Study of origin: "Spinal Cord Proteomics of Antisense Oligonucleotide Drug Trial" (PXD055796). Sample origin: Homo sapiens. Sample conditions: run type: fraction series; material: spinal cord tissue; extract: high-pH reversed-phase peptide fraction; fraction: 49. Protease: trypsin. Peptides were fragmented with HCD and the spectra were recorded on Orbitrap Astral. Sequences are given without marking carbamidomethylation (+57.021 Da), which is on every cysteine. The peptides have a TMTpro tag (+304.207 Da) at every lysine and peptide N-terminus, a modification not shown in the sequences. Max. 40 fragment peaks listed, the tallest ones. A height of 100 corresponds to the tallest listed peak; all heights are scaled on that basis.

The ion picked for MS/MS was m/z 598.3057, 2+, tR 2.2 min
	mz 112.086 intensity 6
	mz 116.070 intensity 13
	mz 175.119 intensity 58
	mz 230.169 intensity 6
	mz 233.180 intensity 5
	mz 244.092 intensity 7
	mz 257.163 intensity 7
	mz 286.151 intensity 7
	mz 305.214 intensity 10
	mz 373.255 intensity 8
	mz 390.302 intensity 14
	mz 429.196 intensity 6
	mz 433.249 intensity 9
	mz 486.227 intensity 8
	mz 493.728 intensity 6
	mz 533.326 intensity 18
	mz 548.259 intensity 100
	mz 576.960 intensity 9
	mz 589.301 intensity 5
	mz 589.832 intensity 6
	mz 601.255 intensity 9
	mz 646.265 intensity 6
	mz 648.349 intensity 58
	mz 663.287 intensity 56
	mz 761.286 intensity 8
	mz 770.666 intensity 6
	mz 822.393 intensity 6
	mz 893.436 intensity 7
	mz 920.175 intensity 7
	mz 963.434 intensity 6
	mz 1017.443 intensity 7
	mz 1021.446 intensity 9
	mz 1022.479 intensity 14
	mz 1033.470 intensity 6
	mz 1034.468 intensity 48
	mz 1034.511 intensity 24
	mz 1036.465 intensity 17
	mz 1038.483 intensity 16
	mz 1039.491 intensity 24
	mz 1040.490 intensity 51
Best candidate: LDDMNQR
Certainty: 95%
Formula: C42[13C]7H83N13[15N]2O17S; Calculated monoisotopic mass: 1194.5988 Da; Mass error: -1.6 ppm; Explained intensity: 51%; Protein: Utrophin (UTRN, P46939); Residues: 2533-2539; Species: Homo sapiens; Neutral mass: 1194.597 Da; Stretches of unproven order: L1-D2, M4-N5
Labelled peaks: 112.086 imm R-17 | 175.119 y1 | 286.151 y2-17 | 305.214 tag ion | 390.302 a1 | 533.326 b2 | 548.259 y4 | 589.301 parent-18(2+) | 646.265 y5-17 | 648.349 b3 | 663.287 y5 | 761.286 y6-17 | 893.436 b5